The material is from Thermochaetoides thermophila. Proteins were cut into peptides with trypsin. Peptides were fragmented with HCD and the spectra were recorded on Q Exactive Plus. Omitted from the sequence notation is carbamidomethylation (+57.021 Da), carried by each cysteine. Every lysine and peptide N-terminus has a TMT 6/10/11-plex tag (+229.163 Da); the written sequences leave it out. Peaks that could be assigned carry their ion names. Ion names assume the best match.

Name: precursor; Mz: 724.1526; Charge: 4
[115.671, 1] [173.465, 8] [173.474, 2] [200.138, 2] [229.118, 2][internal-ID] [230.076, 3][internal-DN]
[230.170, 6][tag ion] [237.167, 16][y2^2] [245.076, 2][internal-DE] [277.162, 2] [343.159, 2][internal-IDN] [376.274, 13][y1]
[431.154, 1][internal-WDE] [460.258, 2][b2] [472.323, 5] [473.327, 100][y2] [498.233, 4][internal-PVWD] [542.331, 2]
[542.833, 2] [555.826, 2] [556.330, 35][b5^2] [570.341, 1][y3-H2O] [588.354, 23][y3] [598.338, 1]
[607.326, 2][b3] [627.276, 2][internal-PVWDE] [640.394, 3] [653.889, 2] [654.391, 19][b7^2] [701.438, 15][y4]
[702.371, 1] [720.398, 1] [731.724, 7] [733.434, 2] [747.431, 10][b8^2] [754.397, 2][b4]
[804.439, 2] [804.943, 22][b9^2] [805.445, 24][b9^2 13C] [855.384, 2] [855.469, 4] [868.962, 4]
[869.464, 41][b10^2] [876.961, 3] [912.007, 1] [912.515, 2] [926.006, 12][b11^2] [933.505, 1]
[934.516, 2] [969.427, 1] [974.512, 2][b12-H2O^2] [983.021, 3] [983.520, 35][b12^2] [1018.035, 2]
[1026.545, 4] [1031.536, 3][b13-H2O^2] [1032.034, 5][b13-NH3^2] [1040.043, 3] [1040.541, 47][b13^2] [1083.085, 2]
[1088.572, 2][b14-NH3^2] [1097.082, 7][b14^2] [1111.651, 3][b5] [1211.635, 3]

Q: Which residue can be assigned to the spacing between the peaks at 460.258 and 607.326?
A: Gap 147.068: phenylalanine (F), residue mass 147.068.

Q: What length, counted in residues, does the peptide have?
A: Peptide length = 18 residues.

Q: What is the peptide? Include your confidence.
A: TEFFKPVWDEIDNLLDPK
Match probability: 0.99
Alternative assignments: none close

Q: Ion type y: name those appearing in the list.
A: y1, y2, y3 and y4.

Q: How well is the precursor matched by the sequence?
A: The calculated value is m/z 724.1543, and the resulting error is -2.4 ppm.